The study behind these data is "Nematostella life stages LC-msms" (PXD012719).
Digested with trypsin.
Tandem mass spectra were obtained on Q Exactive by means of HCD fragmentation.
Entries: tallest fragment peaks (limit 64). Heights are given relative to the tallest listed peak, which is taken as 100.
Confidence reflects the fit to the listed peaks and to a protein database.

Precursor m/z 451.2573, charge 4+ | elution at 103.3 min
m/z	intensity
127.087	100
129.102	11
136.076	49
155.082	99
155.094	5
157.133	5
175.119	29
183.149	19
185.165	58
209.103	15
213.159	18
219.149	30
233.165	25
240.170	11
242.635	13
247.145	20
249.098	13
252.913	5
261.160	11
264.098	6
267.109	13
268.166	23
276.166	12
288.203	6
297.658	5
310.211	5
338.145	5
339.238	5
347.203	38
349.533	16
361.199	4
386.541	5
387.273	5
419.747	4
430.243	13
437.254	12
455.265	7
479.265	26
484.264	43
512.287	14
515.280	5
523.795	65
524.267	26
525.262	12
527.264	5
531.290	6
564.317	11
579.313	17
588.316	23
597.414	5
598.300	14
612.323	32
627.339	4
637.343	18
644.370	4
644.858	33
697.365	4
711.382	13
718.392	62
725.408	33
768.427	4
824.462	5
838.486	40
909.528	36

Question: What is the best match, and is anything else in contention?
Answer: GPLVFLEHALIQHATR (near certain)

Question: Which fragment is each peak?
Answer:
| m/z | ion |
|---|---|
| 127.09 | a(2) |
| 155.08 | b(2) |
| 175.12 | y(1) |
| 185.17 | int. LV-CO |
| 209.10 | int. HA |
| 213.16 | int. LV |
| 219.15 | int. VF-CO |
| 233.17 | int. FL-CO |
| 240.17 | a(3) |
| 242.64 | y(4)++ |
| 247.15 | int. VF |
| 249.10 | int. EH-H2O |
| 261.16 | int. FL |
| 267.11 | int. EH |
| 268.17 | b(3) |
| 276.17 | y(2) |
| 297.66 | y(5)-H2O++ |
| 310.21 | int. PLV |
| 338.15 | int. EHA |
| 347.20 | y(3) |
| 349.53 | y(9)+++ |
| 419.75 | y(7)++ |
| 430.24 | y(11)+++ |
| 455.27 | y(8)++ |
| 479.27 | y(12)+++ |
| 484.26 | y(4) |
| 512.29 | y(13)+++ |
| 515.28 | y(9)-NH3++ |
| 523.80 | y(9)++ |
| 527.26 | int. FLEH |
| 579.31 | y(10)-H2O++ |
| 588.32 | y(10)++ |
| 612.32 | y(5) |
| 644.86 | y(11)++ |
| 718.39 | y(12)++ |
| 725.41 | y(6) |
| 824.46 | y(14)++ |
| 838.49 | y(7) |
| 909.53 | y(8) |